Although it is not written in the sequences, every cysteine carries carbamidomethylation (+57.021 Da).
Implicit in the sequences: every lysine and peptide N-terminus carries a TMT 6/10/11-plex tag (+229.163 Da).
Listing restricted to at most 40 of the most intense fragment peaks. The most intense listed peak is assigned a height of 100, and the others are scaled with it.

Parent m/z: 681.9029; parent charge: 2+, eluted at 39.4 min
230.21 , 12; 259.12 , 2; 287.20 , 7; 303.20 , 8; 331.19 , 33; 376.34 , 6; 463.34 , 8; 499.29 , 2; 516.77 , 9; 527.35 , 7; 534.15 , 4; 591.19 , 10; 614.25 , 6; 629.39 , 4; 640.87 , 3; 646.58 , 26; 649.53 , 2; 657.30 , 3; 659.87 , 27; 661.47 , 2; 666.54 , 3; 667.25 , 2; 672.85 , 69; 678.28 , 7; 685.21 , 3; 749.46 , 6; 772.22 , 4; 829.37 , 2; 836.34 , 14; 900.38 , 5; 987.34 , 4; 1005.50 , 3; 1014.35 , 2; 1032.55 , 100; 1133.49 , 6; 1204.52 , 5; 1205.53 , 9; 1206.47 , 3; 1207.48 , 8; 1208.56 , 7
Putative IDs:
#1 TPVSASGASK	confident, 99%
Mods: only the fixed ones | Molecular formula: C53[13C]8H105N13[15N]2O19 | Theoretical neutral mass: 1361.7920 Da | Error: -0.6 ppm | Bond coverage: 8 of 9 | Residues whose order the peaks leave open: P2-V3
Fragment assignments:
1032.55: y9
672.85: precursor-H2O++
331.19: b1
836.34: y7
591.19: y4
516.77: y9++
303.20: a1
463.34: y2
527.35: b3
678.28: y5
749.46: y6
376.34: y1
614.25: b4
900.38: b8
987.34: b9
534.15: y3
772.22: b6
685.21: b5
657.30: a5
667.25: b5-H2O
829.37: b7
499.29: a3

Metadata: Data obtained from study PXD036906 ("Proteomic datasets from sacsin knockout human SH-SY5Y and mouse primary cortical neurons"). Sample species: Mus musculus. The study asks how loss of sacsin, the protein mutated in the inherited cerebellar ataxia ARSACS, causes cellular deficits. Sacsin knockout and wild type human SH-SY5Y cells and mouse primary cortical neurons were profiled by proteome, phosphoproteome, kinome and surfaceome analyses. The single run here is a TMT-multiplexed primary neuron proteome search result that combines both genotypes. Protease used: trypsin. Fragmentation was carried out by CID. Expect fragment mass errors of up to 0.5 m/z.